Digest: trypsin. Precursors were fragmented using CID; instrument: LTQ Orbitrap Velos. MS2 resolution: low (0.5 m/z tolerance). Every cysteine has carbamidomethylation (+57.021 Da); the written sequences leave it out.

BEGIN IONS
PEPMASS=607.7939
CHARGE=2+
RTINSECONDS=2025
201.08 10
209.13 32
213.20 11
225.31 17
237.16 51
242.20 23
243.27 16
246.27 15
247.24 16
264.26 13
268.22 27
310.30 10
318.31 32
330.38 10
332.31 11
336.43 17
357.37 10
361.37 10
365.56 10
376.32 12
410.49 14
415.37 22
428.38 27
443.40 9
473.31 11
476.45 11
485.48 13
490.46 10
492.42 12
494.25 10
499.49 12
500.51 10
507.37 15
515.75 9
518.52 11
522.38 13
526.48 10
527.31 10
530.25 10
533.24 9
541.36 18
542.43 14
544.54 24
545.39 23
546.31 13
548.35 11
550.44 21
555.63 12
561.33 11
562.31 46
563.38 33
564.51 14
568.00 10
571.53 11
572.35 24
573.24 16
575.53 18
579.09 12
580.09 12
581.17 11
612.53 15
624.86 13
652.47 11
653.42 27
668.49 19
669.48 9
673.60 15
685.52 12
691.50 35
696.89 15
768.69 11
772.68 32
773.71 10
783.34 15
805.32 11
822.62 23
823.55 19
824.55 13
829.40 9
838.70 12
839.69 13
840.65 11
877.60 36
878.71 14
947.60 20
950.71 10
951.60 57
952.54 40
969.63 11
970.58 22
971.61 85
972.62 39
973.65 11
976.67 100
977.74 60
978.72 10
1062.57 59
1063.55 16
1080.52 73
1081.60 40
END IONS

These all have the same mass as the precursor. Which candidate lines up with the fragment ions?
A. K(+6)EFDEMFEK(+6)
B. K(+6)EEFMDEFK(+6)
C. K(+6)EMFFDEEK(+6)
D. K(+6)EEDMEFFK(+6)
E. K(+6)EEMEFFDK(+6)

K(+6)EEMEFFDK(+6), choice E. Ion matches (b and y): 6 for A, 8 for B, 9 for C, 7 for D and 12 for E.

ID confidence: secure
Marked peaks:
y2 +DK(+6) 268.22
y3 +F 415.37
y4 +F 562.31
y5 +E 691.50
y6 +M 822.62
y7 +E 951.60
y8 +E 1080.52
b2 +K(+6)E 264.26
b5 +EME 653.42
b7 +FF 947.60
b8 +D 1062.57
b2-H2O 246.27
b2-NH3 247.24
b3-NH3 376.32
b4-NH3 507.37
y7 M+1 952.54
b8 M+1 1063.55
y8 M+1 1081.60